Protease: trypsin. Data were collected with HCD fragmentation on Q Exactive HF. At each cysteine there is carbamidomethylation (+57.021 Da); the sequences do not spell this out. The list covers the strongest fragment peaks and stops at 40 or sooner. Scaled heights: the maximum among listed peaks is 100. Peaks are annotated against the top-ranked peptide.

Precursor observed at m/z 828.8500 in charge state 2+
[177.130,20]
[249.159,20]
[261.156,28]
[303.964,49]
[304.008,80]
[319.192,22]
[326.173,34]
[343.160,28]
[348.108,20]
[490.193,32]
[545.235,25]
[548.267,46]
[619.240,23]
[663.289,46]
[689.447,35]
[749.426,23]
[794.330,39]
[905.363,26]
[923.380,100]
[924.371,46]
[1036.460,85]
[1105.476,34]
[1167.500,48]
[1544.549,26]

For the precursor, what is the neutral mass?
Neutral mass: 1655.685 Da; formula: (m/z − 1.00728) × 2.

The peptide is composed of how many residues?
14 residues in total.

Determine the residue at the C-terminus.
It is lysine (K).

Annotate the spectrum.
261.156 y2, 343.160 b3, 490.193 b4, 548.267 y5, 663.289 y6, 794.330 y7, 905.363 y8-H2O, 923.380 y8, 1036.460 y9, 1167.500 y10

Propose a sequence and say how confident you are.
  LDNM[+15.9949]MIEMDGTENK 99%

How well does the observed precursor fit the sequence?
Expected m/z 828.8493; deviation +0.8 ppm.

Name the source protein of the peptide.
phosphopyruvate hydratase (eno2, Q6GQM9), residues 90 to 103.